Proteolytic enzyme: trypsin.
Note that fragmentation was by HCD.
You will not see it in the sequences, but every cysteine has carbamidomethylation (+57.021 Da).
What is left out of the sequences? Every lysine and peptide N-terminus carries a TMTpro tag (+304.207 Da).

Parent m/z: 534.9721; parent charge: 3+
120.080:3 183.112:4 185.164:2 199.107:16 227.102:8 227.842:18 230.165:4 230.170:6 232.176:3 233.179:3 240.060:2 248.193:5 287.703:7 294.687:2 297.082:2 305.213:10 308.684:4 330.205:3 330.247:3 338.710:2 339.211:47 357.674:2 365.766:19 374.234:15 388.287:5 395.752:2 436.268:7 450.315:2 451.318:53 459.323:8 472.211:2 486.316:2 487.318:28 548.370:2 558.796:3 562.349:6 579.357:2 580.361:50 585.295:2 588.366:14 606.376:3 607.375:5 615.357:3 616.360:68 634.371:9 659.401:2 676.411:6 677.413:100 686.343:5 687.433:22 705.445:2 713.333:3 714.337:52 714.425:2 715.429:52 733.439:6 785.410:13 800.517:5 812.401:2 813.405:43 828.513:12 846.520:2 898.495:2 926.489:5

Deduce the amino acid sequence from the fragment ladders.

For precursor m/z 534.9721 and charge 3+: neutral mass 1601.894 Da.

Reading the y ions from the C-terminus, with water plus a proton (19.018) as the start:
y1 451.318: +432.300 = K(+304.21)
y2 580.361: +129.043 = E
y3 677.413: +97.052 = P
End of the y ladder to MH+: 925.49 = residues left unassigned

From a start of one proton (1.007), the b ions read from the N-terminal end:
b1 472.211: +471.204 = S(+79.97) with the terminal +304.21
b2 585.295: +113.084 = L/I
b3 714.337: +129.042 = E
b4 813.405: +99.068 = V
b5 926.489: +113.084 = L/I
Going from the last b ion to the whole peptide (MH+ minus water): 658.40 = residues left unassigned

The peptide comes out as S[Phospho]LEVIPEK, calculated mass 1601.893 Da. The steps do not tell L from I, so the letters chosen there are not shown by the ladders.

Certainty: 99%
Peak annotations:
m/z 677.413: y3
m/z 616.360: b3-H3PO4
m/z 451.318: y1
m/z 714.337: b3
m/z 715.429: b4-H3PO4
m/z 580.361: y2
m/z 339.211: y3++
m/z 813.405: b4
m/z 487.318: b2-H3PO4
m/z 199.107: PE-CO internal
m/z 785.410: a4
m/z 828.513: b5-H3PO4
m/z 305.213: tag ion
m/z 227.102: PE internal
m/z 562.349: y2-H2O
m/z 686.343: a3
m/z 926.489: b5
m/z 330.205: y3-H2O++
m/z 585.295: b2
m/z 659.401: y3-H2O
m/z 395.752: y4++
m/z 898.495: a5
m/z 472.211: b1